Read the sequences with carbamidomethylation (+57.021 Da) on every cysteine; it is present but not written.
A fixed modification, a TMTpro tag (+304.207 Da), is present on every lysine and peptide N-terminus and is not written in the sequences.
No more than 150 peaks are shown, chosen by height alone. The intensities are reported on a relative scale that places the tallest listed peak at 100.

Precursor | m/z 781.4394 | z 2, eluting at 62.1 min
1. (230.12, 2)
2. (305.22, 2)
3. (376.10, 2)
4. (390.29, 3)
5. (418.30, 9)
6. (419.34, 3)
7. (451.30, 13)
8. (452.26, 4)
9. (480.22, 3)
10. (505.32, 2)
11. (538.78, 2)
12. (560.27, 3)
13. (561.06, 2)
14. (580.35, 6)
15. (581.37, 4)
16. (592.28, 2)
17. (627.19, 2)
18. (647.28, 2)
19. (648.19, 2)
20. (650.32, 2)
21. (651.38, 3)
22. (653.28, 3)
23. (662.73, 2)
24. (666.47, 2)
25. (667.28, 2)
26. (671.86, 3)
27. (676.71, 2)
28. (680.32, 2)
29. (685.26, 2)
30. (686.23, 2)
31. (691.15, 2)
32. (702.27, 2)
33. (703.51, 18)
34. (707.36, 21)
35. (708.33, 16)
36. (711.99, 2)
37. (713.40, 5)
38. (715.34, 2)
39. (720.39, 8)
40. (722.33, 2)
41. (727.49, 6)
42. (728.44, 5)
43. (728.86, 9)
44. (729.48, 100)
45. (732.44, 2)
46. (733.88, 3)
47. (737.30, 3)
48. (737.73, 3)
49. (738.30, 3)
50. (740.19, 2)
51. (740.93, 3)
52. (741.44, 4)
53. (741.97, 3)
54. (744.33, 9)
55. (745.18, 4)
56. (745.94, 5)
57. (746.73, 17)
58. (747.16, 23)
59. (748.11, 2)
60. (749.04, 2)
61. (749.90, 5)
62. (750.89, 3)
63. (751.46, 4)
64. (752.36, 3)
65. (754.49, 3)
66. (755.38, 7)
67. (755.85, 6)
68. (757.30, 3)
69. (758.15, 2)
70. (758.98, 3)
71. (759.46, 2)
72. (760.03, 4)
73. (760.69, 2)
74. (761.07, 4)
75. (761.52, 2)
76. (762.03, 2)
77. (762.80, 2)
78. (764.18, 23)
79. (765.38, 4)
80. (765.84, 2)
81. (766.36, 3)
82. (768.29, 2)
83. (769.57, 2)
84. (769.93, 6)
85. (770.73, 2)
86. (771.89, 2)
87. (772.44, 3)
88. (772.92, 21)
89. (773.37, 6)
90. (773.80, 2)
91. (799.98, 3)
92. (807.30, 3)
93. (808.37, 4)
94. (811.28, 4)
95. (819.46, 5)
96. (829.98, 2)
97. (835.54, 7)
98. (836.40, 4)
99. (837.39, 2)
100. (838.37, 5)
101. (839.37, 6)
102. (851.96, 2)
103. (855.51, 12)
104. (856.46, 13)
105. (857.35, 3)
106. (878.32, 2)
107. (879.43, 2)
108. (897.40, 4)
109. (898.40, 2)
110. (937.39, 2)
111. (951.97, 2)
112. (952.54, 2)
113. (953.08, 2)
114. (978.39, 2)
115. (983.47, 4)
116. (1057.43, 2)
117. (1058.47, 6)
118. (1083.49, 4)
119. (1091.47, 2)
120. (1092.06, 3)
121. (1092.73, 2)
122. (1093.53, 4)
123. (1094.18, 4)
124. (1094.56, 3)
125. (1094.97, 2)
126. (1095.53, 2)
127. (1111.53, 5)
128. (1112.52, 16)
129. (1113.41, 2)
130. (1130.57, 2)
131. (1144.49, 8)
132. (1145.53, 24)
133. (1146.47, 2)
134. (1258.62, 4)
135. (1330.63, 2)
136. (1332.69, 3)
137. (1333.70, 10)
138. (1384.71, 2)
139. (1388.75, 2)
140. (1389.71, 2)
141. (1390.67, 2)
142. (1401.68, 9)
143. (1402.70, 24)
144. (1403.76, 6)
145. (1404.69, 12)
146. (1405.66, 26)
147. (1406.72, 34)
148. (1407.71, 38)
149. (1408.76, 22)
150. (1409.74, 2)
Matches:
- LSSDQFEK (confidence 0.85)
Precursor error: -0.1 ppm
Intensity explained: 12%
Protein match: Uncharacterized protein (KY5_5137, A0A291QFD8)
Specificity: one end was not made by the enzyme
Order not fixed by the main ion series: S2-D4
Explained peaks: a1 390.29 | b1 418.30 | b1 M+1 419.34 | y1 451.30 | y1 M+1 452.26 | y2 580.35 | b4 707.36 | y3 727.49 | b5 835.54 | b5 M+1 836.40 | y4 855.51 | y5-H2O 952.54 | b7-H2O 1093.53 | b7 1111.53 | y7 1144.49

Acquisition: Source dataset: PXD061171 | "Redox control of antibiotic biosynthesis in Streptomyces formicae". Sample from Streptomyces formicae. Digestion was done with trypsin. Which instrument and fragmentation? Orbitrap Eclipse and CID. Fragments were measured at unit resolution, so match them within 0.5 m/z.